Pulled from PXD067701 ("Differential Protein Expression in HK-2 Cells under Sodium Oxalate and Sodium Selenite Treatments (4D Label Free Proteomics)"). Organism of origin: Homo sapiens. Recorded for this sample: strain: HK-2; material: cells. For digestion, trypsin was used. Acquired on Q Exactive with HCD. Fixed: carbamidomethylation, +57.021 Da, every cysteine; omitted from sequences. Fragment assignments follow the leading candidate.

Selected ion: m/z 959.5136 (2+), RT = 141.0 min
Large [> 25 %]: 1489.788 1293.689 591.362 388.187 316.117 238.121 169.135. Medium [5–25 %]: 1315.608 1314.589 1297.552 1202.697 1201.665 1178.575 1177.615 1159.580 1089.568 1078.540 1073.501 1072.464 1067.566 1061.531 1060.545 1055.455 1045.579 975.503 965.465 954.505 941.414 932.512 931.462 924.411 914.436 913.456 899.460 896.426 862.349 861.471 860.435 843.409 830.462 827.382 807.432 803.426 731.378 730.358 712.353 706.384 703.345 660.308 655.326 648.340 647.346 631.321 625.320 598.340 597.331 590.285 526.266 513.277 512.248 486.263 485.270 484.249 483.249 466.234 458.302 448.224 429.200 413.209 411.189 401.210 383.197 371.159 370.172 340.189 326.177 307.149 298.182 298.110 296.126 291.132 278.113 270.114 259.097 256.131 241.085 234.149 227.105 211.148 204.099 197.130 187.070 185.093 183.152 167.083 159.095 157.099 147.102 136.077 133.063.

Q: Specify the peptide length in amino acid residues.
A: It contains 17 residues.

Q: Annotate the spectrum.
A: 234.15 (y2), 591.36 (y5), 706.38 (y6), 807.43 (y7), 954.51 (y8), 1067.57 (y9), 1293.69 (y11), 647.35 (y11(2+)), 1489.79 (y13), 830.46 (y15(2+)), 259.10 (b2), 316.12 (b3), 429.20 (b4), 526.27 (b5), 625.32 (b6), 241.09 (b2-H2O), 298.11 (b3-H2O), 411.19 (b4-H2O), 401.21 (a4), 597.33 (a6), 326.18 (internal VPE), 340.19 (internal PEL)

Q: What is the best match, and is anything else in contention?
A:
#1 EEGLPVPELFTDPLFSK: very high, 99%